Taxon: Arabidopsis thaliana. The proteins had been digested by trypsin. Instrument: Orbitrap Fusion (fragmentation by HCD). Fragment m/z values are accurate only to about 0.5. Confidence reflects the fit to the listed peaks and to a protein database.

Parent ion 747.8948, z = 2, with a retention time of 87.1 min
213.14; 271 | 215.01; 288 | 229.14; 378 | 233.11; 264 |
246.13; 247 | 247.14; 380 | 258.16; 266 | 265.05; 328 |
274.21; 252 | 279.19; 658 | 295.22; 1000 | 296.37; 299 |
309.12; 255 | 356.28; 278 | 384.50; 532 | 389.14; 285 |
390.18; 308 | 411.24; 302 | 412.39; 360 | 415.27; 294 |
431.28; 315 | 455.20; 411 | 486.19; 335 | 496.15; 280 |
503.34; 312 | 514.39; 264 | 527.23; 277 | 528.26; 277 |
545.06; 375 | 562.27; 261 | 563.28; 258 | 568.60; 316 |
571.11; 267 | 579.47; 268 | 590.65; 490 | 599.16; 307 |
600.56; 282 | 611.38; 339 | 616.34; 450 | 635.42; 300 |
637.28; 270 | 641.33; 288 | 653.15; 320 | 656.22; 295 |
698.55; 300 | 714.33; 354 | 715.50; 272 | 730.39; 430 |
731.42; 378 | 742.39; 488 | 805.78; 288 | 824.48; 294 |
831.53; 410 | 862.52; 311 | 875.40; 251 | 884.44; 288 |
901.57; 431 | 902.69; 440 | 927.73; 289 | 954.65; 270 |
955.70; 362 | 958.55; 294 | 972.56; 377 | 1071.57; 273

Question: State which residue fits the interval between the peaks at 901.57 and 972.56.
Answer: Delta = 70.99; match: alanine (A) (residue mass 71.04).

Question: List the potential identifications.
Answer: FIGLNAVADAVEYL (high, 99%)

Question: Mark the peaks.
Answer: 295.22 (y2) | 431.28 (b4) | 616.34 (b6) | 901.57 (b9) | 972.56 (b10) | 1071.57 (b11) | 527.23 (b5-H2O) | 528.26 (b5-NH3) | 884.44 (b9-NH3) | 233.11 (a2)

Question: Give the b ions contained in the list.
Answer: b4, b6, b9, b10 and b11.

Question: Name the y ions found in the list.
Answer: y2.

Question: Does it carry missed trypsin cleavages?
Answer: No.